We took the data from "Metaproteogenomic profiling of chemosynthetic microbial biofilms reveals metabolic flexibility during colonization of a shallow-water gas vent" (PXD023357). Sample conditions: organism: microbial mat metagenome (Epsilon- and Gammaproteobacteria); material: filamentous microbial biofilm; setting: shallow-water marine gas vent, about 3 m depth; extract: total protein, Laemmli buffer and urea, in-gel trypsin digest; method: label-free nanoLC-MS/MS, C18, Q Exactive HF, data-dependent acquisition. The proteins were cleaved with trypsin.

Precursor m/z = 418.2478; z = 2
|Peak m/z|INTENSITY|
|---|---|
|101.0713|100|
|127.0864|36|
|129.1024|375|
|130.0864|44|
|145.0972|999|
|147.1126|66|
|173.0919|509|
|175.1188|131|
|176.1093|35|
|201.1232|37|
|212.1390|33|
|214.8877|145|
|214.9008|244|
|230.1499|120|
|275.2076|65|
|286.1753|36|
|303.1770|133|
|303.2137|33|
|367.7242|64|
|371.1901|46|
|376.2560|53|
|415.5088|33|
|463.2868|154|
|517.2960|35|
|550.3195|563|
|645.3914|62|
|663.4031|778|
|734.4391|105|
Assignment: TALSSTKK (confidence 99%)
Modified residues: none
Chemical formula: C35H66N10O13
Bond coverage: 7 of 7
Neutral mass: 834.481 Da
Explained peaks: {"y1-H2O": 129.10, "y1-NH3": 130.09, "a2": 145.10, "y1": 147.11, "b2": 173.09, "internal LS": 201.12, "internal TK-H2O": 212.14, "internal TK": 230.15, "y2": 275.21, "b3": 286.18, "y7^2+": 367.72, "y3": 376.26, "y4": 463.29, "y5": 550.32, "y6-H2O": 645.39, "y6": 663.40, "y7": 734.44}